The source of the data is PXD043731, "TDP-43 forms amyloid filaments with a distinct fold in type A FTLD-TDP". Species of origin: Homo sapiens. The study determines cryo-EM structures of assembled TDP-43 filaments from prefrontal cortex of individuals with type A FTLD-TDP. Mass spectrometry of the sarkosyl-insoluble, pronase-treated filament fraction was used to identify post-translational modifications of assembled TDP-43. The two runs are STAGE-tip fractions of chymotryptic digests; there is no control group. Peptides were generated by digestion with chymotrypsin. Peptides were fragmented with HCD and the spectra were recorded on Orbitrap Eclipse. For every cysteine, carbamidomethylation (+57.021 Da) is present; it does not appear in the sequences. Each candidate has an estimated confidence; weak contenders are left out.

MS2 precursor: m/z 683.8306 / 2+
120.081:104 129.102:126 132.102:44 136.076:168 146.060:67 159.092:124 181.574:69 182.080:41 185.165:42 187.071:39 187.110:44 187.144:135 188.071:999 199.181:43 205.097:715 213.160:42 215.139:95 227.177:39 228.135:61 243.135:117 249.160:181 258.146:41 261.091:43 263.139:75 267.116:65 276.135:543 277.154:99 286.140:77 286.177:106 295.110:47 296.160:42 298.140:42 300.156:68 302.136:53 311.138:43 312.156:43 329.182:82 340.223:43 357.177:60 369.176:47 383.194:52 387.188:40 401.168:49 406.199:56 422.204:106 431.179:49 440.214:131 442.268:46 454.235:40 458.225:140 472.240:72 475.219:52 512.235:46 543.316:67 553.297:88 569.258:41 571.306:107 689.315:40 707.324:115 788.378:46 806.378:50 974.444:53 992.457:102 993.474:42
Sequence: YLESVDVEGVAW
Estimated confidence: 0.99
Could also be: n/a
Modified residues: none; Formula: C63H91N13O21; Calculated mass: 1365.6452 Da; Error: +1.0 ppm; Explained intensity: 40%; Bond coverage: 6 of 11; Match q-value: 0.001; Protein's organism: Homo sapiens; Neutral mass: 1365.647 Da; Termini: one end was not made by the enzyme; Residues the ladder does not order: Y1-L2, S4-D6, V7-G9
Annotation:
mz,ion
205.097,y1
276.135,y2
277.154,b2
406.199,b3
707.324,b6
992.457,b9
475.219,b4-H2O
689.315,b6-H2O
788.378,b7-H2O
974.444,b9-H2O
249.160,a2
228.135,int GVA
286.140,int VEG
302.136,int SVD
357.177,int EGVA
401.168,int DVEG
431.179,int ESVD
136.076,imm Y
159.092,imm W